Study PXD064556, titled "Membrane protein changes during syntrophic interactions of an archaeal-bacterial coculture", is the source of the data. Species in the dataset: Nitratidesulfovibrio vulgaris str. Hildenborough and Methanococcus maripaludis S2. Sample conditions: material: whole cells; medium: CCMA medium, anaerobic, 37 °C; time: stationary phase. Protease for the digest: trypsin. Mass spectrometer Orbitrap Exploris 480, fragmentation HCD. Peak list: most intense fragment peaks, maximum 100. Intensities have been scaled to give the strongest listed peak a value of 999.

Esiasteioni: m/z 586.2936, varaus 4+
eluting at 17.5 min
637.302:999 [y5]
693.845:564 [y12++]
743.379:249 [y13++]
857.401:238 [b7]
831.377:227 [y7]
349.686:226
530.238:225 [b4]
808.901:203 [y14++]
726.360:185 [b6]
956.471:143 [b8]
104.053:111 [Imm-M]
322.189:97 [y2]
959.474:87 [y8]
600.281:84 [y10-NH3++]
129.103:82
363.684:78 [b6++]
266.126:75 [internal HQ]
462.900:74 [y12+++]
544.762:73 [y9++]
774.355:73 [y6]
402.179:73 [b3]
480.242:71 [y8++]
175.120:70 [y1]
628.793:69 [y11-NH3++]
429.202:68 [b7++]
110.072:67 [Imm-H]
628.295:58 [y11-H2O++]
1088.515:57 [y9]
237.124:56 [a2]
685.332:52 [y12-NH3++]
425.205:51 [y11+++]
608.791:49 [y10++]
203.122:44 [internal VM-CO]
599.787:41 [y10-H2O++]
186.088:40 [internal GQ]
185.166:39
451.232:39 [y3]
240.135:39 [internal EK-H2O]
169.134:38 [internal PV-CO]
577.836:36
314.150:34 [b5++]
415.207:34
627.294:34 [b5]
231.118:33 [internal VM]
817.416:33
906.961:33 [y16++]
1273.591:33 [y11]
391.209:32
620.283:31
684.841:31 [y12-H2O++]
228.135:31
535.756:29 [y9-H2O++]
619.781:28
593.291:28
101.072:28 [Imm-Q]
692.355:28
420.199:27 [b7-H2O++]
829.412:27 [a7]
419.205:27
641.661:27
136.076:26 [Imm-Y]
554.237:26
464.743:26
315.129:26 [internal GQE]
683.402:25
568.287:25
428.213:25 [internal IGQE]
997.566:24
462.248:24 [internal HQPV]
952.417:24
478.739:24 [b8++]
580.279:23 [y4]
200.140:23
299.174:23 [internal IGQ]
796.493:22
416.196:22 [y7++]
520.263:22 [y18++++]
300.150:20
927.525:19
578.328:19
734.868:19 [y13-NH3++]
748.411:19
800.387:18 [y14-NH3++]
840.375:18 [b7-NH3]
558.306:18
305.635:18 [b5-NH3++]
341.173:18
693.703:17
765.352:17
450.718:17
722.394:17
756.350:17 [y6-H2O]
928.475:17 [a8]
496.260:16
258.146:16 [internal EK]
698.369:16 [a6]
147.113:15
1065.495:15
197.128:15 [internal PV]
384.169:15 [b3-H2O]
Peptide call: TYHQPVMVIGQEKGHGEEFR 99%
Modifications: none
Elemental formula: C103H156N30O31S
Monoisotopic mass: 2341.1273 Da
Precursor mass error: +7.7 ppm
Explained intensity: 83%
Backbone bonds with an ion: 18 of 19
Source protein: Acetyl-coenzyme A carboxylase carboxyl transferase subunits beta/alpha (DVU_2225, Q729X2)
Position in protein: 130-149